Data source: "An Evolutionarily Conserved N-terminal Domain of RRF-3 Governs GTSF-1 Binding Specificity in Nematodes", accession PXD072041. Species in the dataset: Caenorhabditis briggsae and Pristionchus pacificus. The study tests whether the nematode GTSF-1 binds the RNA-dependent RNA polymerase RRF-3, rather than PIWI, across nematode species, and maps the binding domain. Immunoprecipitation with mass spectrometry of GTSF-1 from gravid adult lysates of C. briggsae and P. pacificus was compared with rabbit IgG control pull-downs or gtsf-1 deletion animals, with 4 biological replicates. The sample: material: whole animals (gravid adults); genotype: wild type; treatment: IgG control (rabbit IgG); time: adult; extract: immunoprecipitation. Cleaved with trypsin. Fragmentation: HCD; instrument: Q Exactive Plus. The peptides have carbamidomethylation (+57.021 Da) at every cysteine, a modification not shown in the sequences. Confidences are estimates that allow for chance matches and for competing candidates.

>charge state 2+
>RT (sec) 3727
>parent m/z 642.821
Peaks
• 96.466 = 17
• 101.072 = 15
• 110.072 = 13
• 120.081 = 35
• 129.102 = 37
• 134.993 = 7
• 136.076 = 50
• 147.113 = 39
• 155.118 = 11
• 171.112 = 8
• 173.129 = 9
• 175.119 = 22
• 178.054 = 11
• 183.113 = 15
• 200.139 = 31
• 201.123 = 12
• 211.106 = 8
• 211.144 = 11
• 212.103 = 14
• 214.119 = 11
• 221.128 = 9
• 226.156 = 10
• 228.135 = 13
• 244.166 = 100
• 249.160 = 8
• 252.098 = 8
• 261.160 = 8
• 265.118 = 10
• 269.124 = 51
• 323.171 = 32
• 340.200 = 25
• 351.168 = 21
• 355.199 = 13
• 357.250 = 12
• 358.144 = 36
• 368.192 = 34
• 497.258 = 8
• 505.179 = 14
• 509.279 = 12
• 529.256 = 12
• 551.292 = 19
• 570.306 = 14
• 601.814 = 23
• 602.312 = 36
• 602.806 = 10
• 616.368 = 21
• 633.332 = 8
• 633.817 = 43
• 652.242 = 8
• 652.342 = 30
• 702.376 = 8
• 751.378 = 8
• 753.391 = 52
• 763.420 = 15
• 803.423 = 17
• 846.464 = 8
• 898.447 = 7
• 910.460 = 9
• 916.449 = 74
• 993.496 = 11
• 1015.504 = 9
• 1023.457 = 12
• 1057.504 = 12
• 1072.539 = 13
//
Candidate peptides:
1. QVM(ox)M(ox)FSATLPK, near certain
Mods: oxidation on M3 and oxidation on M4
Intensity explained: 37%
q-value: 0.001
Measured neutral mass: 1283.627 Da
What each peak is: y1 +K 147.113 | y2 +P 244.166 | y3 +L 357.250 | y6 +SAT 616.368 | y8 +M(ox)F 910.460 | y9 +M(ox) 1057.504 | y9++ 529.256 | b2 +QV 228.135 | y1-H2O 129.102 | y2-H2O 226.156 | y9-CH4SO++ 497.258 | b2-NH3 211.106 | b3-NH3 358.144 | b4-NH3 505.179 | b5-NH3 652.242 | b9-H2O 1023.457 | a1 101.072 | a2 200.139 | precursor-H2O++ 633.817 | immonium F 120.081